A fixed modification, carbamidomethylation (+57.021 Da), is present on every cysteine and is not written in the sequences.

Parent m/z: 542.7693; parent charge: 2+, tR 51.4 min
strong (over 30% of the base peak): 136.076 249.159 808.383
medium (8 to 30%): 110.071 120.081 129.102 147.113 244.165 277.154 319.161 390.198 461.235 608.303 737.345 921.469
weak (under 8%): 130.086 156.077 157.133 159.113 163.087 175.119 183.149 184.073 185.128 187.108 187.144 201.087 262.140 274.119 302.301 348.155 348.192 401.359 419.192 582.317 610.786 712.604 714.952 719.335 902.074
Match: YLAEFAAGDK 99%
Modifications: none; Molecular formula: C50H73N11O16; Calculated mass: 1083.5237 Da; Precursor mass error: +0.3 ppm; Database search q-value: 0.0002; Source protein: 14-3-3 protein (A0A0F7SL21)
Assigned peaks: 120.081 (immonium F); 129.102 (y(1)-H2O); 130.086 (y(1)-NH3); 136.076 (immonium Y); 147.113 (y(1)); 157.133 (int(LA-CO)); 185.128 (int(LA)); 201.087 (int(AE)); 249.159 (a(2)); 262.140 (y(2)); 277.154 (b(2)); 319.161 (y(3)); 348.155 (int(AEF)); 348.192 (b(3)); 390.198 (y(4)); 419.192 (int(AEFA)); 461.235 (y(5)); 608.303 (y(6)); 719.335 (y(7)-H2O); 737.345 (y(7)); 808.383 (y(8)); 921.469 (y(9))

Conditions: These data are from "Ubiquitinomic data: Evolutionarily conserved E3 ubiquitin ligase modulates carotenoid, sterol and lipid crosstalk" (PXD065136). The material is from Phaffia rhodozyma. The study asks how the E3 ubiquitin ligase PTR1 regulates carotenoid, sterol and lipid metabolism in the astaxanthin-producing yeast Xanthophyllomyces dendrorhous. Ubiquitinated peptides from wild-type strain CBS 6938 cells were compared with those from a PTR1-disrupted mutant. The sample: strain: CBS 6938; material: cells; time: 12 h culture; extract: K-ε-GG ubiquitin remnant peptide enrichment. Digest: trypsin. Acquisition: HCD on Q Exactive HF-X.